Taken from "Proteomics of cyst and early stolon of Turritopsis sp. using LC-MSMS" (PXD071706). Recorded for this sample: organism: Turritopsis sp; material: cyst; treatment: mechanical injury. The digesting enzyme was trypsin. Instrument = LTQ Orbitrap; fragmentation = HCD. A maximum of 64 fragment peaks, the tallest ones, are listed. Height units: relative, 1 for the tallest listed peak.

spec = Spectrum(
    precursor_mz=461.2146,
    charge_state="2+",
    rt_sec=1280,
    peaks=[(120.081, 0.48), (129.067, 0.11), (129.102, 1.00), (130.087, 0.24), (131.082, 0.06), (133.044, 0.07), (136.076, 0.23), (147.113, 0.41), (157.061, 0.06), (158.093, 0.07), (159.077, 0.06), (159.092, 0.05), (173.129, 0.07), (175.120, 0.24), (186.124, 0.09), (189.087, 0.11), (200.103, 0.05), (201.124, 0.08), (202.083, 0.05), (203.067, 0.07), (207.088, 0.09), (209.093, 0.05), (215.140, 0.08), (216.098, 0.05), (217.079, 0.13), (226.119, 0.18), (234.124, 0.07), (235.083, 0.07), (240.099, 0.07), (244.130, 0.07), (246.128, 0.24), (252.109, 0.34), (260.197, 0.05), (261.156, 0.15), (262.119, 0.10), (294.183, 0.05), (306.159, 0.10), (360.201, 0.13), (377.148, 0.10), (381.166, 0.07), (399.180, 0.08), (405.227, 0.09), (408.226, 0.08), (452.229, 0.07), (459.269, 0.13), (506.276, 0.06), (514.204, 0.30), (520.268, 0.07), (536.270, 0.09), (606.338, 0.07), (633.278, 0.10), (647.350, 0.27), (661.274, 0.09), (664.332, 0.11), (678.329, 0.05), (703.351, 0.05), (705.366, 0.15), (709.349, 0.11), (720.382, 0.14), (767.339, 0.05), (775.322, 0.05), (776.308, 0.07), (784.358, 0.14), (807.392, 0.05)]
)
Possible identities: {"HNFDFNK": 0.99}
PTMs: none
Theoretical neutral mass: 920.4141 Da
Precursor error: +0.6 ppm
Intensity explained: 46%
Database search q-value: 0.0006
Precursor neutral mass: 920.415 Da
Order taken from the database: none
Fragment matches: 147.11 y1; 261.16 y2; 408.23 y3; 784.36 y6; 252.11 b2; 399.18 b3; 514.20 b4; 661.27 b5; 775.32 b6; 129.10 y1-H2O; 130.09 y1-NH3; 244.13 y2-NH3; 767.34 y6-NH3; 235.08 b2-NH3; 381.17 b3-H2O; 633.28 a5; 377.15 NFD internal; 120.08 imm F